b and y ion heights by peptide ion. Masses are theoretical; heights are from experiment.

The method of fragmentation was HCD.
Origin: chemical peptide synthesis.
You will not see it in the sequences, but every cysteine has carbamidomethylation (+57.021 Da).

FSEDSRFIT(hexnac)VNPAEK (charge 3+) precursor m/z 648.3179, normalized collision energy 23
(147.113 60) "y1"
(235.108 370) "b2"
(276.155 40) "y2"
(435.193 50) "b7++"
(444.245 230) "y4"
(491.735 110) "b8++"
(558.288 210) "y5"
(657.357 110) "y6"
(689.372 130) "y10++"
(732.888 130) "y11++"
(790.402 220) "y12++"
(854.923 1000) "y13++"
(898.439 500) "y14++"
(982.463 60) "b8"

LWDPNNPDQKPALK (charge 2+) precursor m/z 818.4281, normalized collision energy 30
(147.113 80) "y1"
(260.197 60) "y2"
(300.171 180) "b2"
(331.234 20) "y3"
(415.198 210) "b3"
(428.287 350) "y4"
(448.764 20) "y8++"
(505.785 40) "y9++"
(556.382 60) "y5"
(562.807 30) "y10++"
(611.333 1000) "y11++"
(626.293 20) "b5"
(668.846 290) "y12++"
(684.440 110) "y6"
(740.336 70) "b6"
(761.886 70) "y13++"
(799.467 40) "y7"
(896.520 360) "y8"
(952.416 20) "b8"
(1010.563 90) "y9"
(1124.606 60) "y10"
(1221.659 310) "y11"
(1336.686 110) "y12"

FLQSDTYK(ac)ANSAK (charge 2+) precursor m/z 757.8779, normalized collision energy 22
(147.113 50) "y1"
(218.150 50) "y2"
(261.160 270) "b2"
(305.182 90) "y3"
(389.218 350) "b3"
(419.225 140) "y4"
(476.250 80) "b4"
(490.262 230) "y5"
(591.277 130) "b5"
(627.802 1000) "y11++"
(660.367 210) "y6"
(684.344 170) "y12++"
(692.325 90) "b6"
(823.431 200) "y7"
(855.388 50) "b7"
(924.479 260) "y8"
(1025.494 80) "b8"
(1039.505 230) "y9"
(1096.531 60) "b9"
(1126.537 790) "y10"
(1210.574 40) "b10"
(1254.596 440) "y11"
(1297.606 20) "b11"
(1368.643 30) "b12"

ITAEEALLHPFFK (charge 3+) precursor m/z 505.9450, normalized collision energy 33
(147.113 200) "y1"
(215.139 390) "b2"
(294.181 430) "y2"
(338.184 30) "y5++"
(394.726 10) "y6++"
(415.219 20) "b4"
(441.250 130) "y3"
(451.268 50) "y7++"
(486.787 70) "y8++"
(538.302 1000) "y4"
(551.308 100) "y9++"
(615.298 90) "b6"
(615.830 150) "y10++"
(651.348 220) "y11++"
(675.361 310) "y5"
(701.872 160) "y12++"
(728.383 30) "b7"
(788.445 280) "y6"
(901.529 230) "y7"
(972.567 290) "y8"
(1101.609 200) "y9"
(1230.652 80) "y10"

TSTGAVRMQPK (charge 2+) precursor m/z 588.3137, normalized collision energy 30
(189.087 250) "b2"
(244.166 870) "y2"
(347.156 10) "b4"
(372.224 10) "y3"
(415.239 20) "y7++"
(418.193 20) "b5"
(443.750 120) "y8++"
(466.735 40) "b9++"
(494.274 650) "y9++"
(503.265 50) "y4"
(515.261 40) "b10++"
(537.790 440) "y10++"
(659.366 110) "y5"
(673.363 70) "b7"
(758.434 170) "y6"
(804.403 90) "b8"
(829.471 120) "y7"
(886.493 420) "y8"
(932.462 1000) "b9"
(987.540 400) "y9"
(1074.572 60) "y10"